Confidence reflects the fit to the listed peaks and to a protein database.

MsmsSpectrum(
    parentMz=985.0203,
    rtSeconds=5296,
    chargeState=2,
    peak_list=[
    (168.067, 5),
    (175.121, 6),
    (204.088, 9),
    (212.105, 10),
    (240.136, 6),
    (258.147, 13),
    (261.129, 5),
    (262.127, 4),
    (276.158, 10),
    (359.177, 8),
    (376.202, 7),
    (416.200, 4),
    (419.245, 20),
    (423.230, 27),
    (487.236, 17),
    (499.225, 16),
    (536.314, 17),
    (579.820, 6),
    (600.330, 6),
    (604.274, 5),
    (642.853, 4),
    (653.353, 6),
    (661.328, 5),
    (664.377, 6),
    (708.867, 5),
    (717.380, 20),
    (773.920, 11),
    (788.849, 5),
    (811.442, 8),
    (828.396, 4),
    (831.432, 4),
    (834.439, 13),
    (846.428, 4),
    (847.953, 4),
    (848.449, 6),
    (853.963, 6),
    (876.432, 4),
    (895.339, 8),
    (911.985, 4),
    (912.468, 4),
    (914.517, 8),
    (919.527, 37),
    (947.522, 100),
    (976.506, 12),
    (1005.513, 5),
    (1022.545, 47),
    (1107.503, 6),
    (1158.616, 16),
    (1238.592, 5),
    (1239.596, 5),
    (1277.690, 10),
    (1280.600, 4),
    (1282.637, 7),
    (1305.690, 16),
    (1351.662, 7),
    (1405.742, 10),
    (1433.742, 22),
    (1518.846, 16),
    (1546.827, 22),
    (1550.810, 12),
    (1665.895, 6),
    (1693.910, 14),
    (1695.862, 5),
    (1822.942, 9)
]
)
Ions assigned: 276.158: y2 +EK, 423.230: y3 +F, 536.314: y4 +L, 664.377: y5 +Q, 811.442: y6 +F, 1022.545: y8 +PN, 1550.810: y14, 853.963: y15++ +R, 419.245: b3 +YVR, 834.439: b8, 947.522: b9 +I, 1158.616: b11 +PN, 579.820: b11++, 1305.690: b12 +F, 653.353: b12++, 1433.742: b13 +Q, 717.380: b13++, 1546.827: b14 +L, 773.920: b14++, 1693.910: b15 +F, 1822.942: b16 +E, 911.985: b16++, 258.147: y2-H2O, 1005.513: y8-NH3, 708.867: b13-NH3++, 919.527: a9, 1277.690: a12, 1518.846: a14, 976.506: parent-NH3++, 212.105: int. PN, 359.177: int. PNF, 416.200: int. PGGGF, 487.236: int. PNFQ
Sequence: YVRPGGGFIPNFQLFEK
Conf.: 0.99
Molecular formula: C95H137N23O23 | Mass error: +0.1 ppm | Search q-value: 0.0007 | Precursor neutral mass: 1968.026 Da | Order not fixed by the main ion series: Y1-V2, P4-F8, P10-N11

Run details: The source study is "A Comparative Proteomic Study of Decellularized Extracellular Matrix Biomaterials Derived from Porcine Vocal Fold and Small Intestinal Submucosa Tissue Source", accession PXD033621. Material from Sus scrofa was analysed. The sample: material: small intestinal submucosa; treatment: decellularized (commercial). Proteins were digested with trypsin. Which instrument? Orbitrap Fusion.